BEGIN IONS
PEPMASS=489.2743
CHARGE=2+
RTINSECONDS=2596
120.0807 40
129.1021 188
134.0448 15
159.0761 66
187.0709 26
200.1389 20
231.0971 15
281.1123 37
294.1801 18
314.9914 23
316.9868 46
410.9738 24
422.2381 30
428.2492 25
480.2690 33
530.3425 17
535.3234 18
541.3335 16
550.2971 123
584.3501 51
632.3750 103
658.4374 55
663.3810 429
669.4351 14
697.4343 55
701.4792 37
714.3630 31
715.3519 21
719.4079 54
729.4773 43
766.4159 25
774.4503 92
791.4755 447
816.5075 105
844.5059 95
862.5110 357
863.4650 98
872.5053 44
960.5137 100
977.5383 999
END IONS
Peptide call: DAKIRIFD (confidence 0.99)
Mods: none; Molecular formula: C44H72N12O13; Monoisotopic mass: 976.5342 Da; Matched intensity: 76%; Backbone bonds with an ion: 7 of 7; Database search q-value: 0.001; Observed mass: 976.534 Da; Residues the ladder does not order: none
Fragment ions: 120.0807 = imm(F), 134.0448 = y1, 159.0761 = a2, 187.0709 = b2, 200.1389 = internal-AK, 281.1123 = y2, 428.2492 = b4, 480.2690 = parent-H2O++, 530.3425 = internal-IRIF, 550.2971 = y4, 584.3501 = b5, 663.3810 = y5, 669.4351 = a6, 697.4343 = b6, 774.4503 = y6-NH3, 791.4755 = y6, 816.5075 = a7, 844.5059 = b7, 862.5110 = y7, 977.5383 = parent

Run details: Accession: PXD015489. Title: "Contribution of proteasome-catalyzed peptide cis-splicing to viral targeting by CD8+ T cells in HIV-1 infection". Species of origin: Homo sapiens. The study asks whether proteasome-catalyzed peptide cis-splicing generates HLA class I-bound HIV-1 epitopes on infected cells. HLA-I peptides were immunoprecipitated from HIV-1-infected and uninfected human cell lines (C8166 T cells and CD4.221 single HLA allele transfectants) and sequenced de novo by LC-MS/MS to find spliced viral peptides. The sample: strain: C8166; material: T cell line cells; treatment: HIV-1 IIIB infection; extract: HLA class I-bound peptides (W6/32 immunoprecipitation). The peptides went into the measurement without being digested by a protease. Recorded on Orbitrap Fusion Lumos.